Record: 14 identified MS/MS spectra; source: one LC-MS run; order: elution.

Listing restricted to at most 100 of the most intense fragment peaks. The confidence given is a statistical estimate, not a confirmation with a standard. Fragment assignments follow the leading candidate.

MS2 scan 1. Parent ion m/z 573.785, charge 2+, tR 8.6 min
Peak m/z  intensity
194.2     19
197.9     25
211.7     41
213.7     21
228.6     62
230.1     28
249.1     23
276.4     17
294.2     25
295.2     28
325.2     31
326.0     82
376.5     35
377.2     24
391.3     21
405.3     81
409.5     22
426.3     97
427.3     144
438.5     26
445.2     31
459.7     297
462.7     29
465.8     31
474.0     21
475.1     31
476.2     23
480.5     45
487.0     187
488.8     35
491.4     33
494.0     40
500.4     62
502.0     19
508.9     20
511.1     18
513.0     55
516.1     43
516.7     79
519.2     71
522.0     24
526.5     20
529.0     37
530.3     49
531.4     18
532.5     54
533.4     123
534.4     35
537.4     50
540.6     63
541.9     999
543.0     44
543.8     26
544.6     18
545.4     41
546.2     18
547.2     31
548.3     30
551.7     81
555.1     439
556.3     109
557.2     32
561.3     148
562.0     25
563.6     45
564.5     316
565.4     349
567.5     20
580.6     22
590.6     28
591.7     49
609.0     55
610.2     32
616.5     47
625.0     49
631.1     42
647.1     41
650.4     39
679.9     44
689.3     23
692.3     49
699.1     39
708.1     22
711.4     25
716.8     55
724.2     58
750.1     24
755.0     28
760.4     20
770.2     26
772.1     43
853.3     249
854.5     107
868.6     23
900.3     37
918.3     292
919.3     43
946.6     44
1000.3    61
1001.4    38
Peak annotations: 294.2: y2+; 692.3: y5+; 918.3: y7+; 459.7: y7++; 326.0: b3+; 724.2: b6+; 853.3: b7+; 427.3: b7++; 1000.3: b8+; 900.3: y7-H2O+; 564.5: p-H2O++; 854.5: b7+ iso1; 919.3: y7+ iso1; 1001.4: b8+ iso1
Interpretation: NNPERLEM[Oxidation]K
ID confidence: 99%
PTMs: oxidation on M8
Theoretical neutral mass: 1145.5499 Da
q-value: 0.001
Taxon: Trichococcus patagoniensis
Order not fixed by the main ion series: R5-L6

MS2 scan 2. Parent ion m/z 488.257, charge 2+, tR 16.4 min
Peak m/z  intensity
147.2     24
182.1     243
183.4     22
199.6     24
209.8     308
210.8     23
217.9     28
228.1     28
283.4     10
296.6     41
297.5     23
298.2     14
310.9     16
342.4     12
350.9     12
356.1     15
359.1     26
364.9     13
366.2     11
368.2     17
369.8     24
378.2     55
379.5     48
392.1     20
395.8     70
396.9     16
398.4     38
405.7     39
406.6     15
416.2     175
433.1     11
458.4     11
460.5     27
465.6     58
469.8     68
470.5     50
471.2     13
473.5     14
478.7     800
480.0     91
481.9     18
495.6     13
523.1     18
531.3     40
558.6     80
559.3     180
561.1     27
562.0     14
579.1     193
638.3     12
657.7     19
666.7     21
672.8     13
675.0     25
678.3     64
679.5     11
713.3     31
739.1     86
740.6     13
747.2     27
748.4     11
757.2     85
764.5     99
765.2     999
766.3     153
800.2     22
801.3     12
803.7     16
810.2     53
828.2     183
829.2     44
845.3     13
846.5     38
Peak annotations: 217.9: y2+; 416.2: y4+; 579.1: y5+; 678.3: y6+; 765.2: y7+; 561.1: y5-H2O+; 747.2: y7-H2O+; 480.0: p-NH3++; 679.5: y6+ iso1; 748.4: y7-H2O+ iso1; 766.3: y7+ iso1
Interpretation: [Gln->pyro-Glu]-QVSVYPTAK
ID confidence: 90%
PTMs: cyclisation to pyroglutamate on the N-terminus
Theoretical neutral mass: 974.5073 Da
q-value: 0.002
Taxon: Trichococcus patagoniensis
Order not fixed by the main ion series: Q1-V2, P6-T7, A8-K9

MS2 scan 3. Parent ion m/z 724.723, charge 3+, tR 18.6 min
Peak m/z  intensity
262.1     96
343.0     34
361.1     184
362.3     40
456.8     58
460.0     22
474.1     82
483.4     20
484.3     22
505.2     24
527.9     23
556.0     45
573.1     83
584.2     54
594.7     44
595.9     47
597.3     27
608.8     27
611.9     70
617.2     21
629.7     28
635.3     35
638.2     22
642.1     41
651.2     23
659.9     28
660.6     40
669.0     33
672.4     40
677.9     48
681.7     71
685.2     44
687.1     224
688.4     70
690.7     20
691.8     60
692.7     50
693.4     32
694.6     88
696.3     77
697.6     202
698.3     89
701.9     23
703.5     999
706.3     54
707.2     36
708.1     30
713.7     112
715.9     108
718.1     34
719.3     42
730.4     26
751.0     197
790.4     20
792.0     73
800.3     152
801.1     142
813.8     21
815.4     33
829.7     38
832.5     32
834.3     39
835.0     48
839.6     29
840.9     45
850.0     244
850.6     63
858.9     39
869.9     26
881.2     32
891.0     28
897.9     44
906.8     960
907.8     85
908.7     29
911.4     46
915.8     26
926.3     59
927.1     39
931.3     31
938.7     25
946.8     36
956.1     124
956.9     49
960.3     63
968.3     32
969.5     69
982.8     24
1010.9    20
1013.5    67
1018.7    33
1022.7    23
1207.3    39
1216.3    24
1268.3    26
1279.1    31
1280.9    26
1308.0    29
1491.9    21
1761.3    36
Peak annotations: 505.2: y5+; 931.3: y9+; 687.1: y13++; 751.0: y14++; 850.0: y16++; 906.8: y17++; 956.1: y18++; 262.1: b2+; 361.1: b3+; 474.1: b4+; 573.1: b5+; 672.4: b6+; 869.9: b16++; 617.2: y6-NH3+; 343.0: b3-H2O+; 800.3: b7+ or y15++
Interpretation: M[Oxidation]NVLVVKGNNRPAEEAISSK
ID confidence: 99%
PTMs: oxidation on M1
Theoretical neutral mass: 2171.1369 Da
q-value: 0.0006
Taxon: Trichococcus patagoniensis
Order not fixed by the main ion series: M1-N2, G8-R11, P12-E15, I17-K20

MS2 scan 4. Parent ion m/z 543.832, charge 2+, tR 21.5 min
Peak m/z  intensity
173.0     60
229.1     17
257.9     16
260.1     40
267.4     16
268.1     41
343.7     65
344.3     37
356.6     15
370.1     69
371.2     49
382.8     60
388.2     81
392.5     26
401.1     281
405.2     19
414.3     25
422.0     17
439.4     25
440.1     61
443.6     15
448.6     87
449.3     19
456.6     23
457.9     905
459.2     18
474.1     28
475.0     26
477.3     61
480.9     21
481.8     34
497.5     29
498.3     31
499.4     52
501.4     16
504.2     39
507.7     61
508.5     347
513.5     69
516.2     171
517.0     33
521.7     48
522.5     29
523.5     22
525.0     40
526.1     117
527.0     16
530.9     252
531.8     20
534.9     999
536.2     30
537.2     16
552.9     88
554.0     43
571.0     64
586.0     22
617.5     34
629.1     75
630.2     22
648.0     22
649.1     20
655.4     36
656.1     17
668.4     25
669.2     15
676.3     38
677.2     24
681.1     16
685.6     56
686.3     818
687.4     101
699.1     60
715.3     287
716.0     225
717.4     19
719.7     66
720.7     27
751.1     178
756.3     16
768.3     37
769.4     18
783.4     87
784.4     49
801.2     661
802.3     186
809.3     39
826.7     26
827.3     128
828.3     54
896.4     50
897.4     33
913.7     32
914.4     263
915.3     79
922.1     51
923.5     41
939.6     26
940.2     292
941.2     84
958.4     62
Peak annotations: 260.1: y2+; 388.2: y3+; 516.2: y4+; 686.3: y6+; 801.2: y7+; 914.4: y8+; 508.5: y9++; 173.0: b2+; 401.1: b4+; 699.1: b7+; 827.3: b8+; 940.2: b9+; 370.1: y3-H2O+; 783.4: y7-H2O+; 896.4: y8-H2O+; 448.6: y8-H2O++; 268.1: b3-H2O+; 440.1: b5-H2O+; 809.3: b8-H2O+; 457.9: y8++ or b5+; 534.9: p-H2O++; 517.0: y4+ iso1; 687.4: y6+ iso1; 802.3: y7+ iso1; 828.3: b8+ iso1; 915.3: y8+ iso1; 941.2: b9+ iso1
Interpretation: ATIDGLKQLK
ID confidence: 99%
PTMs: none
Theoretical neutral mass: 1085.6445 Da
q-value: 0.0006
Taxon: Trichococcus patagoniensis
Order not fixed by the main ion series: G5-L6

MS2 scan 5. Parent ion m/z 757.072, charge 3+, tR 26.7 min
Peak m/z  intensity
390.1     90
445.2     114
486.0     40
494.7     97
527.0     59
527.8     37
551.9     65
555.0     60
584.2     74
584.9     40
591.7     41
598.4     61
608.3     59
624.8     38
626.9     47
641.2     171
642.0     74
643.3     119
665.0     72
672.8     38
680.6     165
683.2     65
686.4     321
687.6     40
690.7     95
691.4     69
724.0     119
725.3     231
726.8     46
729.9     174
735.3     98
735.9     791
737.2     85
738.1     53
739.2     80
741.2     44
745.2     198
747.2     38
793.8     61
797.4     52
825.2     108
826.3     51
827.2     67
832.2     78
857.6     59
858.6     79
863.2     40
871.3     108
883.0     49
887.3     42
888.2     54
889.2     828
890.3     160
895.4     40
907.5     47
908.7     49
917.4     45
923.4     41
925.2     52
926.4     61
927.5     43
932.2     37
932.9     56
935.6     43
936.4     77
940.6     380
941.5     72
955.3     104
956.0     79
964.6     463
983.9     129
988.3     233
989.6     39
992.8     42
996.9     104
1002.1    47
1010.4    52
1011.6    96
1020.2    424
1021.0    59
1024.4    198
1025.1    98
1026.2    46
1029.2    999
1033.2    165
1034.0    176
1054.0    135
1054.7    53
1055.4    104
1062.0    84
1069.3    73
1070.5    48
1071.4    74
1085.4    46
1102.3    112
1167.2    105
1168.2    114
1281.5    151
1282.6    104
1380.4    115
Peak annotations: 390.1: y4+; 745.2: y7+; 832.2: y8+; 889.2: y9+; 445.2: y9++; 988.3: y10+; 494.7: y10++; 1102.3: y11+; 608.3: y12++; 672.8: y13++; 737.2: y14++; 793.8: y15++; 964.6: y19++; 643.3: y19+++; 1029.2: y20++; 686.4: y20+++; 724.0: y21+++; 683.2: b7+; 584.2: b11++; 1281.5: b12+; 641.2: b12++; 690.7: b13++; 940.6: b18++; 983.9: b19++; 1062.0: b21++; 1024.4: b20-H2O++; 890.3: y9+ iso1; 1282.6: b12+ iso1
Interpretation: VIEGGVKIEELNVGSM[Oxidation]AHSVGK
ID confidence: 99%
PTMs: oxidation on M16
Theoretical neutral mass: 2268.1784 Da
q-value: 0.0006
Taxon: Trichococcus patagoniensis
Order not fixed by the main ion series: G4-K7, M16-H18, V20-G21

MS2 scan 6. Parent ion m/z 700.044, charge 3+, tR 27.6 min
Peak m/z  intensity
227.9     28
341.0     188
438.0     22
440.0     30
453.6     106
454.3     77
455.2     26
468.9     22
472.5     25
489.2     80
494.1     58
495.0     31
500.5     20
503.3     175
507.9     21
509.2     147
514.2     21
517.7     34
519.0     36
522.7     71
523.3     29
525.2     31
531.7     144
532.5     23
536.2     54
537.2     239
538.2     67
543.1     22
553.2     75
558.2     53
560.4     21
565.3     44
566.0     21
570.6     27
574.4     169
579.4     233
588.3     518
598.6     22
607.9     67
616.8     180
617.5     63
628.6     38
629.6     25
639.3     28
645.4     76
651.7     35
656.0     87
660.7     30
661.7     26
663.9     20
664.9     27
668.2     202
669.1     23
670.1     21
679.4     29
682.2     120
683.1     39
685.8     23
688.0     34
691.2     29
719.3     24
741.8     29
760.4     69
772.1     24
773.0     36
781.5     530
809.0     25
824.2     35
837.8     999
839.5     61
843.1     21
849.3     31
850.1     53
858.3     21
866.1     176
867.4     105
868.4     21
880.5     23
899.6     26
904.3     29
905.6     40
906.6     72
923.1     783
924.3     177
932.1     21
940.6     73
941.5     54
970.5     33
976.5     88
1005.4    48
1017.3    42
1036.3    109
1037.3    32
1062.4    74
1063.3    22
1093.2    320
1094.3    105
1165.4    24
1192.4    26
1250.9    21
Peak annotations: 866.1: y8+; 923.1: y9+; 1036.3: y10+; 1093.2: y11+; 1192.4: y12+; 781.5: y16++; 537.2: b5+; 691.2: b7+; 453.6: b9++; 1005.4: b10+; 503.3: b10++; 1062.4: b11+; 531.7: b11++; 588.3: b12++; 616.8: b13++; 867.4: b18++; 976.5: b20++; 538.2: b5+ iso1; 924.3: y9+ iso1; 1037.3: y10+ iso1; 1063.3: b11+ iso1; 1094.3: y11+ iso1
Interpretation: GTKIHPGTNVGIGGDDTLFAK
ID confidence: 99%
PTMs: none
Theoretical neutral mass: 2097.0855 Da
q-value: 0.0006
Taxon: Trichococcus patagoniensis
Order not fixed by the main ion series: G1-H5, P6-G7, T8-N9, G14-L18, F19-A20

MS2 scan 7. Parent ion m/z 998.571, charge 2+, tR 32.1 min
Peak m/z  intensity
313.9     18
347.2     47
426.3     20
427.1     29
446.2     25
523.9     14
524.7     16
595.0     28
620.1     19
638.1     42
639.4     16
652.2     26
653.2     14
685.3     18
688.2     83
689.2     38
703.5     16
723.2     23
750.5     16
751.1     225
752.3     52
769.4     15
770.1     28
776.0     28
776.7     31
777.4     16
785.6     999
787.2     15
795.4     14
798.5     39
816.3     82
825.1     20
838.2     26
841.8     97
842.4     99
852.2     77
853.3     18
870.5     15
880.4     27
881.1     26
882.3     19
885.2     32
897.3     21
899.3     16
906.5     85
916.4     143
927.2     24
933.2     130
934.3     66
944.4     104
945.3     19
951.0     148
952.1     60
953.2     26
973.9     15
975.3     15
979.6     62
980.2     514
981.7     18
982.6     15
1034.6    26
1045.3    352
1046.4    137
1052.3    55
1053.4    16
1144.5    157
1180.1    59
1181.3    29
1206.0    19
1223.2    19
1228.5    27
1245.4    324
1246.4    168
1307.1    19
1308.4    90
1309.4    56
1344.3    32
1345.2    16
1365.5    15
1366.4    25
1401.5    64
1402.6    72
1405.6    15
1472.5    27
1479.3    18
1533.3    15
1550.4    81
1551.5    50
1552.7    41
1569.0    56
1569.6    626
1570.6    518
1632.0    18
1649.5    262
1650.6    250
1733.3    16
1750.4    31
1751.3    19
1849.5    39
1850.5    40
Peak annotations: 347.2: y3+; 446.2: y4+; 688.2: y7+; 816.3: y8+; 944.4: y9+; 1045.3: y10+; 1144.5: y11+; 1245.4: y12+; 1344.3: y13+; 1401.5: y14+; 1472.5: y15+; 1569.6: y16+; 785.6: y16++; 842.4: y17++; 906.5: y18++; 427.1: b4+; 595.0: b6+; 652.2: b7+; 751.1: b8+; 852.2: b9+; 1052.3: b11+; 1308.4: b13+; 1550.4: b16+; 1649.5: b17+; 927.2: y9-NH3+; 933.2: b10-H2O+; 723.2: a8+; 653.2: b7+ iso1; 689.2: y7+ iso1; 752.3: b8+ iso1; 853.3: b9+ iso1; 934.3: b10-H2O+ iso1; 945.3: y9+ iso1; 1046.4: y10+ iso1; 1053.4: b11+ iso1; 1246.4: y12+ iso1; 1309.4: b13+ iso1; 1345.2: y13+ iso1; 1570.6: y16+ iso1; 1650.6: b17+ iso1
Interpretation: AIEIPAGVTVTQQGNAVTVK
ID confidence: 99%
PTMs: none
Theoretical neutral mass: 1995.1001 Da
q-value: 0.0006
Taxon: Trichococcus patagoniensis
Order not fixed by the main ion series: A1-I2, G14-A16, T18-K20

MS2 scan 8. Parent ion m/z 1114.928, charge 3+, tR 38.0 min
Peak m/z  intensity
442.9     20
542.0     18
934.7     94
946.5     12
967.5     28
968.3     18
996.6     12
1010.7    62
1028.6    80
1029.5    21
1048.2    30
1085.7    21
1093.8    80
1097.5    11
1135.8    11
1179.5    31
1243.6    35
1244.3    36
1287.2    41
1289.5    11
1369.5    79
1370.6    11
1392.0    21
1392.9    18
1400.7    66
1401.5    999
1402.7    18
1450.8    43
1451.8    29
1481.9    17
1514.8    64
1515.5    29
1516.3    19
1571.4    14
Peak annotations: 1028.6: y19++; 1179.5: y22++; 1243.6: y23++; 1401.5: y26++; 934.7: y26+++; 1515.5: y28++; 1048.2: y29+++; 1085.7: y30+++; 1392.0: y26-H2O++
Interpretation: SLIEVPMSESTIPHKVIGSFC[Carbamidomethyl]GGNVM[Oxidation]LKPAK
ID confidence: 90%
PTMs: carbamidomethylation on C21 and oxidation on M26
Theoretical neutral mass: 3341.7186 Da
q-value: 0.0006
Taxon: Trichococcus patagoniensis
Order not fixed by the main ion series: E4-V5, P6-S8, S10-I12, P13-K31

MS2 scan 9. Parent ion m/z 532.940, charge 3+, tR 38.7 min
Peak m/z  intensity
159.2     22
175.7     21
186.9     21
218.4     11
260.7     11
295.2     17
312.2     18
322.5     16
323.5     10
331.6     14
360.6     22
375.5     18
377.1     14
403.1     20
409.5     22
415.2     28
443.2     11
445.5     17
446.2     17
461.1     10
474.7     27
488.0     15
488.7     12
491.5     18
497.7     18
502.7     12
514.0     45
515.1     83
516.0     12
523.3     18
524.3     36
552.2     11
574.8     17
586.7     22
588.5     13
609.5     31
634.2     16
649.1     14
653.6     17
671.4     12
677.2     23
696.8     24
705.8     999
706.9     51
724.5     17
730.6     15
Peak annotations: 474.7: y8++; 705.8: y12++; 159.2: a2+
Interpretation: SVDFAEEVMSQVKK
ID confidence: 90%
PTMs: none
Theoretical neutral mass: 1595.7865 Da
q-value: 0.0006
Taxon: Trichococcus patagoniensis
Order not fixed by the main ion series: S1-V2, D3-E6, E7-K14

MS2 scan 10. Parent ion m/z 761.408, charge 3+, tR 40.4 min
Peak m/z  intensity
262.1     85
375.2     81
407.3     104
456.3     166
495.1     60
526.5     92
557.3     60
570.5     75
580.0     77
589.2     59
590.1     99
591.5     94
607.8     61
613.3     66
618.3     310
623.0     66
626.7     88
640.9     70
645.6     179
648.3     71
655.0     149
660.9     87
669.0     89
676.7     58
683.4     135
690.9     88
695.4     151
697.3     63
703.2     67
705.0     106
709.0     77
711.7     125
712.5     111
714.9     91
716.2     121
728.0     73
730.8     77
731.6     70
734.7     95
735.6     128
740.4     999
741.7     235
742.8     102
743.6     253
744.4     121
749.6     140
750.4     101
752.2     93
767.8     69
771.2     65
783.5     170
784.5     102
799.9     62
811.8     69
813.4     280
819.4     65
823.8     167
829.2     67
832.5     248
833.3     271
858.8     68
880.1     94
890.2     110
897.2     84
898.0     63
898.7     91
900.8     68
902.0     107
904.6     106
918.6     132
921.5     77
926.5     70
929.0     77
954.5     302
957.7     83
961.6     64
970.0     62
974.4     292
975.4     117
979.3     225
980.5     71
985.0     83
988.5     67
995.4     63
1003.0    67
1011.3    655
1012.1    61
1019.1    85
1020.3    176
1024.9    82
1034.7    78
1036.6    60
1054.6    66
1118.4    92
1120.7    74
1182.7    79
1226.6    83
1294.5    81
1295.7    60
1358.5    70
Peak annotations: 262.1: y2+; 375.2: y3+; 618.3: y5+; 974.4: y8+; 783.5: b7+; 655.0: b12++; 833.3: b15++; 890.2: b16++; 954.5: b17++; 1011.3: b18++; 1054.6: b19++; 961.6: b9-H2O+; 784.5: b7+ iso1; 975.4: y8+ iso1
Interpretation: EAALRLEPVESLDQINELSR
ID confidence: 99%
PTMs: none
Theoretical neutral mass: 2281.1914 Da
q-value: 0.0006
Taxon: Trichococcus patagoniensis
Order not fixed by the main ion series: E1-E7, P8-L12, D13-I15

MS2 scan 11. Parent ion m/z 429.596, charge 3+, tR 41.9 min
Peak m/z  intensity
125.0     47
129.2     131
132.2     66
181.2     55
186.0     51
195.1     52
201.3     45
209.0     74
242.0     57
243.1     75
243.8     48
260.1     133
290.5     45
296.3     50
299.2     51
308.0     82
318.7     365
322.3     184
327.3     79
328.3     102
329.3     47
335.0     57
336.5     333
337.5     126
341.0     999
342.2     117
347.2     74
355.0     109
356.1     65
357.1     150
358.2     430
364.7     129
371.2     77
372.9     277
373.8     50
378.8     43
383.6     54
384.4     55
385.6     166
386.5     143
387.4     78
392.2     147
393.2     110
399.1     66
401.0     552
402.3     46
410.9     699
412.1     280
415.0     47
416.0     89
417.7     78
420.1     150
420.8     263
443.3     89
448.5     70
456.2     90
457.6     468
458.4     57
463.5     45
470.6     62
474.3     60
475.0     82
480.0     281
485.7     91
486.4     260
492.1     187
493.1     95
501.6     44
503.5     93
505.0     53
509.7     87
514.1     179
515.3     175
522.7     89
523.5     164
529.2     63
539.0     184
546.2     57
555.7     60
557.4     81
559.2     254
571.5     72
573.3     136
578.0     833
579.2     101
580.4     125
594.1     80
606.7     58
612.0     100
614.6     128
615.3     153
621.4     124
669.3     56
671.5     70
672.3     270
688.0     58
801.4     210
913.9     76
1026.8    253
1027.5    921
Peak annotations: 132.2: y1+; 260.1: y2+; 486.4: y4+; 615.3: y5+; 364.7: y6++; 559.2: b5+; 672.3: b6+; 336.5: b6++; 801.4: b7+; 401.0: b7++; 457.6: b8++; 1027.5: b9+; 243.1: y2-NH3+; 392.2: b7-H2O++
Interpretation: SRSEVLELIKL
ID confidence: 99%
PTMs: none
Theoretical neutral mass: 1285.7606 Da
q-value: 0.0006
Taxon: Trichococcus patagoniensis
Order not fixed by the main ion series: S1-V5

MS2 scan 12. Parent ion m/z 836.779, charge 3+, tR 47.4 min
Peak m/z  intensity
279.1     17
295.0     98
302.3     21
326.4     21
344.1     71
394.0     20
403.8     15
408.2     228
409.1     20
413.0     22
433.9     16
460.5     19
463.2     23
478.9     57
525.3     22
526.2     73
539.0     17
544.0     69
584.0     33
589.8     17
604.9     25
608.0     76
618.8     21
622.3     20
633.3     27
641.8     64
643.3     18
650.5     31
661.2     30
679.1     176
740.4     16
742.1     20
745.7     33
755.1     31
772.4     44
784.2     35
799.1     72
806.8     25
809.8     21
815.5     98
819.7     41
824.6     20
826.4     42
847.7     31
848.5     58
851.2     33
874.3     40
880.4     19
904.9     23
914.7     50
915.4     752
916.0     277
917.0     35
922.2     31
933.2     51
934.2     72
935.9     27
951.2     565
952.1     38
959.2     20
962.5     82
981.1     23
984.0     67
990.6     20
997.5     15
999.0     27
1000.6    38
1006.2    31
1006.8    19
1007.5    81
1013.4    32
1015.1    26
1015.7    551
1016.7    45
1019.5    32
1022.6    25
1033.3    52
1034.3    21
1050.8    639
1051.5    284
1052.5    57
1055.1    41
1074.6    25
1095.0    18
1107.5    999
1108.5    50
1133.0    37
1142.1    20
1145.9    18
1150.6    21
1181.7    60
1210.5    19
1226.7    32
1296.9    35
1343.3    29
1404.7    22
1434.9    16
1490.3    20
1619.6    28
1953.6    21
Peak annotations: 745.7: y13++; 1619.6: y14+; 915.4: y16++; 951.2: y17++; 1015.7: y18++; 1050.8: y19++; 1107.5: y20++; 295.0: b2+; 608.0: b5+; 679.1: b6+; 661.2: b6-H2O+
Interpretation: M[Oxidation]FLAEAPIEGSWIELHPVPLSR
ID confidence: 90%
PTMs: oxidation on M1
Theoretical neutral mass: 2507.2883 Da
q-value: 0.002
Taxon: Trichococcus patagoniensis
Order not fixed by the main ion series: M1-F2, P7-I8, G10-R22

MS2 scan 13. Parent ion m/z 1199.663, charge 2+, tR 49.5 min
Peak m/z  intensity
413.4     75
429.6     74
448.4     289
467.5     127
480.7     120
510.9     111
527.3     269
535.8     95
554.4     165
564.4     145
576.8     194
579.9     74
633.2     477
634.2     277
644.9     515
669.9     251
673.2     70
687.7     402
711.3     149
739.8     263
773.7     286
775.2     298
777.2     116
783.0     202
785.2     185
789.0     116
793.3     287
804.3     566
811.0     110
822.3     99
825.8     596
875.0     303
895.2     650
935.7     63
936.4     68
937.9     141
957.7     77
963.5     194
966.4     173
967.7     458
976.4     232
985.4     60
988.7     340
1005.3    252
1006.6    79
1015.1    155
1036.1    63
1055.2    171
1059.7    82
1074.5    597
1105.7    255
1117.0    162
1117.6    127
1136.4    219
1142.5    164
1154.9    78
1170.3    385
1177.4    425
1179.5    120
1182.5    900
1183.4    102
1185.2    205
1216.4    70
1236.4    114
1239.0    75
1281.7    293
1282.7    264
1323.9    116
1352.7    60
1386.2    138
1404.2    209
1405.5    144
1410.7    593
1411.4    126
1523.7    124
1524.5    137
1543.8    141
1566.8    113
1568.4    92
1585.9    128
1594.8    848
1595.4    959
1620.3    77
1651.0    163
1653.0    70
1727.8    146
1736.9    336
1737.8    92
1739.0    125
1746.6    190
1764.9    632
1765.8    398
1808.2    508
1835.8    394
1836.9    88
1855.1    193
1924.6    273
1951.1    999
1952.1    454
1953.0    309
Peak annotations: 448.4: y4+; 804.3: y8+; 988.7: y10+; 1117.6: y11+; 1216.4: y12+; 1739.0: y17+; 1182.5: b14+; 1281.7: b15+; 1410.7: b16+; 1523.7: b17+; 1594.8: b18+; 1764.9: b20+; 1835.8: b21+; 1951.1: b22+; 1183.4: b14+ iso1; 1282.7: b15+ iso1; 1765.8: b20+ iso1; 1836.9: b21+ iso1; 1952.1: b22+ iso1
Interpretation: SGSGVSAGGPVRAVVELAGIADITSK
ID confidence: 90%
PTMs: none
Theoretical neutral mass: 2397.2864 Da
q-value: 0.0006
Taxon: Trichococcus patagoniensis
Order not fixed by the main ion series: S1-G9, P10-V14, G19-I20, I23-K26

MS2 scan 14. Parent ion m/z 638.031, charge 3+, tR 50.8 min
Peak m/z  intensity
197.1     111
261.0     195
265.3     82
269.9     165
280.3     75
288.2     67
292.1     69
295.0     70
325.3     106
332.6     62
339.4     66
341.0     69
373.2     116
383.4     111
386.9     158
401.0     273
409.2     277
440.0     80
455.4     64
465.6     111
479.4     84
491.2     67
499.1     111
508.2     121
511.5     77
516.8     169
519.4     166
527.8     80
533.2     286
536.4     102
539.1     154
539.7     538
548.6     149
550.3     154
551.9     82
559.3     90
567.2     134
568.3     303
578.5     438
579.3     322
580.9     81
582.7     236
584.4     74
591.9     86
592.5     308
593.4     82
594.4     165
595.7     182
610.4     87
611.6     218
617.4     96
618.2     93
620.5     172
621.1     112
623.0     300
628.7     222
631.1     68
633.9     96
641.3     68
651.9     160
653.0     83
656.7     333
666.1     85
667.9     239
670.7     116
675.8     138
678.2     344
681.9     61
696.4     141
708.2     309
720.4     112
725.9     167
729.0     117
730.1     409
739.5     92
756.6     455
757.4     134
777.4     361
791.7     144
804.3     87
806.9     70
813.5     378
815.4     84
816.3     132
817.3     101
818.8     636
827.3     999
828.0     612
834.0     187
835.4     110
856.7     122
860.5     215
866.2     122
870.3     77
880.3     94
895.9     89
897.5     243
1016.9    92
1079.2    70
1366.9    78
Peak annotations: 519.4: y5+; 816.3: y8+; 465.6: y9++; 708.2: y14++; 756.6: y15++; 813.5: y16++; 288.2: b3+; 592.5: b12++; 641.3: b13++; 834.0: b17++; 440.0: b9-H2O++; 539.7: b11-H2O++; 860.5: b18-H2O++ or y17-H2O++
Interpretation: SSILPTIALSISPLADSAR
ID confidence: 90%
PTMs: none
Theoretical neutral mass: 1911.0677 Da
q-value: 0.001
Taxon: Trichococcus patagoniensis
Order not fixed by the main ion series: S1-I3, T6-S10, A15-S17, A18-R19

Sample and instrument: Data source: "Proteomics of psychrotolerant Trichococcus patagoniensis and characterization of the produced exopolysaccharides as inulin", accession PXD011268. The origin of the sample is Trichococcus patagoniensis. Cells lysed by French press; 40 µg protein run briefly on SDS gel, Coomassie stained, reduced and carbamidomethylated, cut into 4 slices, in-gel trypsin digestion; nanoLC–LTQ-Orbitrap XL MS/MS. Recorded for this sample: strain: DSM 18806T; material: cells; treatment: growth at 0 °C; extract: French press lysate, in-gel tryptic digest; fraction: gel slice d. The proteins had been digested by trypsin. The method of fragmentation was CID. The fragment scans are low resolution (about ±0.5 m/z).